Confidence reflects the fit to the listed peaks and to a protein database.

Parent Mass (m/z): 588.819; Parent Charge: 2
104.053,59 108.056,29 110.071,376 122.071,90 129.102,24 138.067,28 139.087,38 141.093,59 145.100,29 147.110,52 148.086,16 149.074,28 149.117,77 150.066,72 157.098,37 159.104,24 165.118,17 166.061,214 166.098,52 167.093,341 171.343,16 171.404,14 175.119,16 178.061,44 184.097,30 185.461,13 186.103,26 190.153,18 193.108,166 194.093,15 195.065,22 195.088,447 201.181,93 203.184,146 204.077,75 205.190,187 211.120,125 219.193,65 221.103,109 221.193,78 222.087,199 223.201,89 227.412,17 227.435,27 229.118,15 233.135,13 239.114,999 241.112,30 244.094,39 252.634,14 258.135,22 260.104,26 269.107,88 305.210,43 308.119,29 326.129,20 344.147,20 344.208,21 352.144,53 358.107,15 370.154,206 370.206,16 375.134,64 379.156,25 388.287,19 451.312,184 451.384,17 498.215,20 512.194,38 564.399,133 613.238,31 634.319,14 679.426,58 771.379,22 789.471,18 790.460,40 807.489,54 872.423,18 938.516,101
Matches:
- THMQDLK(+304.21), probability 95%
Mods: an iTRAQ 8-plex tag on K7 | Chemical formula: C43[13C]7H85N14[15N]O15S | Theoretical neutral mass: 1175.6275 Da | Matched intensity: 47% | Bonds covered: 5 of 6 | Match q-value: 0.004 | Residues the ladder does not order: T1-H2
Explained peaks: 451.312 y_1 | 564.399 y_2 | 679.426 y_3 | 807.489 y_4 | 938.516 y_5 | 239.114 b_2 | 370.154 b_3 | 498.215 b_4 | 613.238 b_5 | 789.471 y_4-H2O | 790.460 y_4-NH3 | 221.103 b_2-H2O | 352.144 b_3-H2O | 211.120 a_2 | 229.118 internal-DL | 241.112 internal-HM-CO | 244.094 internal-QD | 260.104 internal-MQ | 269.107 internal-HM | 375.134 internal-MQD | 512.194 internal-HMQD | 104.053 imm. M | 110.071 imm. H | 305.210 tag ion

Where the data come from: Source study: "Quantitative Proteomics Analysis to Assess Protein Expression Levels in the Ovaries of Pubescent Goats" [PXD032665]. Material from Capra hircus was analysed. Recorded for this sample: strain: Anhui white goat; material: ovary; itraq mix: prepubertal and pubertal ovaries. The proteins were cleaved with trypsin. The peptides were measured on Q Exactive HF.